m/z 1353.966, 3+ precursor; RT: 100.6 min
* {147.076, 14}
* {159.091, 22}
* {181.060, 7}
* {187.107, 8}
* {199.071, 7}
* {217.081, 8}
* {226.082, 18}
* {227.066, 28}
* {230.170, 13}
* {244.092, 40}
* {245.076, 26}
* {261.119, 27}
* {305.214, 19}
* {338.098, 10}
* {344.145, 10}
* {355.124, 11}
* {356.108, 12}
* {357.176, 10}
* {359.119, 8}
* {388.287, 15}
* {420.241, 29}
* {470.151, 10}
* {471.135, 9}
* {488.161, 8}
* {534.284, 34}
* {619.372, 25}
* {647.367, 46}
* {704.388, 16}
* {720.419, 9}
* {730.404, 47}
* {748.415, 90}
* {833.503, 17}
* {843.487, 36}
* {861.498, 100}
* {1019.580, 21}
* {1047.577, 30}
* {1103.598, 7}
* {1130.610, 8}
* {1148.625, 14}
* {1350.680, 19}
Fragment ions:
ion	m/z
y1	147.076
y2	261.119
b1	420.241
b2	534.284
b3	647.367
b4	748.415
b5	861.498
b6	1047.577
b7	1148.625
b9	1350.680
y2-NH3	244.092
y4-NH3	488.161
b4-H2O	730.404
b5-H2O	843.487
b7-H2O	1130.610
a3	619.372
a4	720.419
a5	833.503
a6	1019.580
internal ED-CO	217.081
internal ED-H2O	227.066
internal ED	245.076
internal DVE	344.145
internal LQD	357.176
internal DEN	359.119
immonium W	159.091
whole tag	305.214
Candidate: [TMTpro]-DNLTLWTSDMQGDGEEQNK[TMTpro]EALQDVEDENQ, very likely, 90%
Molecular formula: C156[13C]14H265N41[15N]4O67S
Theoretical neutral mass: 4058.8784 Da
Matched intensity: 84%
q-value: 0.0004
Protein's organism: Mus musculus
Observed mass: 4058.876 Da

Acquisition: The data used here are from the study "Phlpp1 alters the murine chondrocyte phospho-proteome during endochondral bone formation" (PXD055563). The sample was obtained from Mus musculus. The sample: material: chondrocytes; extract: total protein (unenriched); fraction: 03. Enzyme: trypsin. Measured on Orbitrap Fusion Lumos.